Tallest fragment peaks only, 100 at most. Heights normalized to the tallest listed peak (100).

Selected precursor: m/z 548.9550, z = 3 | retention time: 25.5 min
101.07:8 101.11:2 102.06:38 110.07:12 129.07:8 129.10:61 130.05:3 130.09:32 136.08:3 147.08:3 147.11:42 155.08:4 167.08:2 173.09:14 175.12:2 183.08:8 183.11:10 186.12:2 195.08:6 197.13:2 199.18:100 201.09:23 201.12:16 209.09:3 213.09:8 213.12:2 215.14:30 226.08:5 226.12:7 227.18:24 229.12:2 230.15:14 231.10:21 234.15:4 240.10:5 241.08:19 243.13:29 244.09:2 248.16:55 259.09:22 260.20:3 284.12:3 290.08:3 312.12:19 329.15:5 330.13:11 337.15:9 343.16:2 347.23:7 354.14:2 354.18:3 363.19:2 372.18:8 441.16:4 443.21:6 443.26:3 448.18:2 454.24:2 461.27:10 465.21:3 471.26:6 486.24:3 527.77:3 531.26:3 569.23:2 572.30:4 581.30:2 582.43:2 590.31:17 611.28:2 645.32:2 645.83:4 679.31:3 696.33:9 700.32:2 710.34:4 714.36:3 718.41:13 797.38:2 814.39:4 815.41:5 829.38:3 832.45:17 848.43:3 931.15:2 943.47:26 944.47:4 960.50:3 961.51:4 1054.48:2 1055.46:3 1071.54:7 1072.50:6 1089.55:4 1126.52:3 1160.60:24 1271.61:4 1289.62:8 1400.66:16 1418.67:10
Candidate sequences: {"ILEEAEQNKENVTK": "99%"}
Precursor mass error: +4.0 ppm; Backbone bonds with an ion: 12 of 13; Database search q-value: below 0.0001; Neutral mass: 1643.843 Da
Assignments:
m/z 147.11: y1
m/z 248.16: y2
m/z 347.23: y3
m/z 461.27: y4
m/z 590.31: y5
m/z 718.41: y6
m/z 832.45: y7
m/z 960.50: y8
m/z 1089.55: y9
m/z 1160.60: y10
m/z 1289.62: y11
m/z 645.32: y11(2+)
m/z 1418.67: y12
m/z 227.18: b2
m/z 129.10: y1-H2O
m/z 130.09: y1-NH3
m/z 230.15: y2-H2O
m/z 443.26: y4-H2O
m/z 572.30: y5-H2O
m/z 943.47: y8-NH3
m/z 1071.54: y9-H2O
m/z 1271.61: y11-H2O
m/z 1400.66: y12-H2O
m/z 199.18: a2
m/z 173.09: internal-EA-CO
m/z 183.08: internal-EA-H2O
m/z 183.11: internal-VT-H2O
m/z 201.09: internal-EA
m/z 201.12: internal-VT
m/z 215.14: internal-LE-CO
m/z 226.08: internal-EN-H2O
m/z 231.10: internal-EE-CO
m/z 241.08: internal-EE-H2O
m/z 243.13: internal-LE
m/z 244.09: internal-EN
m/z 259.09: internal-EE
m/z 312.12: internal-EEA-H2O
m/z 329.15: internal-AEQ
m/z 330.13: internal-EEA
m/z 343.16: internal-ENV
m/z 372.18: internal-LEE
m/z 471.26: internal-KENV
m/z 101.07: imm(Q)
m/z 101.11: imm(K)
m/z 102.06: imm(E)

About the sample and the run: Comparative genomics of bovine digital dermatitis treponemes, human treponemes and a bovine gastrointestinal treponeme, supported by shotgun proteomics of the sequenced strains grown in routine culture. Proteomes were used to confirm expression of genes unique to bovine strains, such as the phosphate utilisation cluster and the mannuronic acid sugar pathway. enzyme=trypsin. For these measurements the instrument was Q Exactive.